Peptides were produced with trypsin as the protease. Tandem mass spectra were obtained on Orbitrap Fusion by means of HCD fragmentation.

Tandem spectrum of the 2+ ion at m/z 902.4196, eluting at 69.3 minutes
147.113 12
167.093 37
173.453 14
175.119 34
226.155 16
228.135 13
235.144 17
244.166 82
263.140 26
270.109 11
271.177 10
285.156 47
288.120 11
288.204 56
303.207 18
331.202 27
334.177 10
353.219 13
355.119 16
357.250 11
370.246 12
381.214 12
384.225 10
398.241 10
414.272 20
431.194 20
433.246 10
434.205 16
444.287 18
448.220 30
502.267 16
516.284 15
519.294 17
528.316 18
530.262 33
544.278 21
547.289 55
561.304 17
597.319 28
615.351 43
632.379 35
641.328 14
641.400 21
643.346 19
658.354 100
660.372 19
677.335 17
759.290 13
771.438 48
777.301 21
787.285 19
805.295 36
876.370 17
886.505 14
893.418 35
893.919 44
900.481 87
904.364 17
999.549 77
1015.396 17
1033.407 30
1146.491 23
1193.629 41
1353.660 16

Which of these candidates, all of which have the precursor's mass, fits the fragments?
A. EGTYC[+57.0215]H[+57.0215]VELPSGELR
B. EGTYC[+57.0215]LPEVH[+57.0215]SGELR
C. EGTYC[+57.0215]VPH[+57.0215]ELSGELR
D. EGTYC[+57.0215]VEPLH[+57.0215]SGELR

The answer is A.

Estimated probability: 90%
Peak identities:
175.119: y1
270.109: b3-H2O
271.177: y2-NH3
288.120: b3
288.204: y2
355.119: int(C[+57.0215]H[+57.0215])
544.278: y5-NH3
561.304: y5
597.319: y10++
641.328: y6-NH3
658.354: y6
677.335: y11++
771.438: y7
777.301: a6
787.285: b6-H2O
805.295: b6
876.370: a7
893.418: p-H2O++
893.919: p-H2O++ 13C
900.481: y8
904.364: b7
999.549: y9
1015.396: b8-H2O
1033.407: b8
1146.491: b9
1193.629: y10
1353.660: y11